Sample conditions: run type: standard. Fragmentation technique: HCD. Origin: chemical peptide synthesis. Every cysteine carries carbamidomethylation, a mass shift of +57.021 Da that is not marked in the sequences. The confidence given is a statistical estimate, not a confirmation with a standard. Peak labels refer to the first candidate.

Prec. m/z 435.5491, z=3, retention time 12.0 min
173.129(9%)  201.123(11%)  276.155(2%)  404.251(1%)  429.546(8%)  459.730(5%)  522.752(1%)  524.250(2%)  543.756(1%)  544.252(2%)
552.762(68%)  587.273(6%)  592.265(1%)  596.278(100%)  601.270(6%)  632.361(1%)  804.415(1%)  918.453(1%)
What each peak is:
* 596.278 = y(11)++
* 552.762 = y(10)++
* 201.123 = b(2)+
* 173.129 = a(2)+
* 429.546 = precursor-H2O+++
* 587.273 = y(11)-H2O++
* 459.730 = y(8)++
* 544.252 = y(10)-NH3++
* 276.155 = y(2)+
* 524.250 = y(9)++
* 632.361 = y(5)+
* 543.756 = y(10)-H2O++
* 918.453 = y(8)+
* 804.415 = y(7)+
* 404.251 = y(3)+
Peptide matches:
#1 LSGENGDEVKKE (prob. 99%)
Molecular formula: C53H89N15O23 | Monoisotopic mass: 1303.6256 Da | Precursor error: -0.1 ppm | Residues the ladder does not order: G6-D7, E8-V9, K11-E12